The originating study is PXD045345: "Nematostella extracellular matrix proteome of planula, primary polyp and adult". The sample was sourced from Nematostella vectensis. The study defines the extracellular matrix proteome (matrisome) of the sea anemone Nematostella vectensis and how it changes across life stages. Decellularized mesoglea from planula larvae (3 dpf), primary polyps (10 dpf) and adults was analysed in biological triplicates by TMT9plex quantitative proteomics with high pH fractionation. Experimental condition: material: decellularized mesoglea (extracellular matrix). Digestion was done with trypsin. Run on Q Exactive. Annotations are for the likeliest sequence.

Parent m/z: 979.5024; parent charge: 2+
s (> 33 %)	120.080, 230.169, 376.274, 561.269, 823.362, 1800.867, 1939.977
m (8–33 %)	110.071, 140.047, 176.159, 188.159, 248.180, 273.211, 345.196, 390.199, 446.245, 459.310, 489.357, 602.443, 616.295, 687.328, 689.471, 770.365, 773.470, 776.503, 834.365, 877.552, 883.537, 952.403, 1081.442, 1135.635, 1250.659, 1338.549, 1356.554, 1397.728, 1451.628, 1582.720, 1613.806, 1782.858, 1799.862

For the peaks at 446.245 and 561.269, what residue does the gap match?
It works out to 115.024, which fits aspartate (D) (residue mass 115.027).

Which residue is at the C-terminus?
K = lysine.

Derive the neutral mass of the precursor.
It is 1956.990 Da, since (m/z − 1.00728) × 2 gives that value.

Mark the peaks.
376.274 (y1), 489.357 (y2), 602.443 (y3), 689.471 (y4), 776.503 (y5), 877.552 (y6), 1135.635 (y8), 1250.659 (y9), 1397.728 (y10), 1613.806 (y12), 345.196 (b1), 446.245 (b2), 561.269 (b3), 823.362 (b5), 952.403 (b6), 1081.442 (b7), 1356.554 (b10), 1582.720 (b12), 1338.549 (b10-H2O), 1451.628 (b11-H2O), 120.080 (F immonium), 230.169 (intact tag)

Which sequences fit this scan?
[TMT6plex]-DTDFDEETSSLLK[TMT6plex]
Estimated confidence: firm, 99%

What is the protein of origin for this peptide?
PID domain-containing protein (NEMVEDRAFT_v1g238102, A7RGL0), residues 262 to 274.

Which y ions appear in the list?
y1, y2, y3, y4, y5, y6, y8, y9, y10 and y12.

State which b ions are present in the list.
b1, b2, b3, b5, b6, b7, b10 and b12.